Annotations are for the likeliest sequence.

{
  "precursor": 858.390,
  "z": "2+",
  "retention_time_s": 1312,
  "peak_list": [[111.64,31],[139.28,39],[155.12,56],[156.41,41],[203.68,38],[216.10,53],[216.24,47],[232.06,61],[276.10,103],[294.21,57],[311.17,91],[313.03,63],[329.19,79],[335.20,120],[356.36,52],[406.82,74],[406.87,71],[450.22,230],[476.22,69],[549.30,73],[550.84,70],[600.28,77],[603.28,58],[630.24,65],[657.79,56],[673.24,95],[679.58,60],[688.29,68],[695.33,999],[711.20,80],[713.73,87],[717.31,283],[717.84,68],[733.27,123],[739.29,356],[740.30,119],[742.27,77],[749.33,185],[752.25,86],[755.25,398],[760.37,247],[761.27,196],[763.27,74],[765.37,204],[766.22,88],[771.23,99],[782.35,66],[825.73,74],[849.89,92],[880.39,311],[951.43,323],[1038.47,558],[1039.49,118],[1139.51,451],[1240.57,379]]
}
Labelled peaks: 311.17 = b3-H2O; 329.19 = b3; 335.20 = y3; 450.22 = y4; 476.22 = b4; 549.30 = y5; 749.33 = y14-H2O(2+); 765.37 = y7; 849.89 = precursor-NH3(2+); 880.39 = y8; 951.43 = y9; 1038.47 = y10; 1139.51 = y11; 1240.57 = y12
Top candidate: LSQM[Oxidation]TTSADTDVDTSK [99%]
PTMs: oxidation on M4 | Molecular formula: C67H114N18O32S | Source protein: Beta-adducin (ADD2, P35612) | Location: 666-681 | Protein's organism: Homo sapiens

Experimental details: The sample was prepared from Homo sapiens. Fragmentation method: HCD.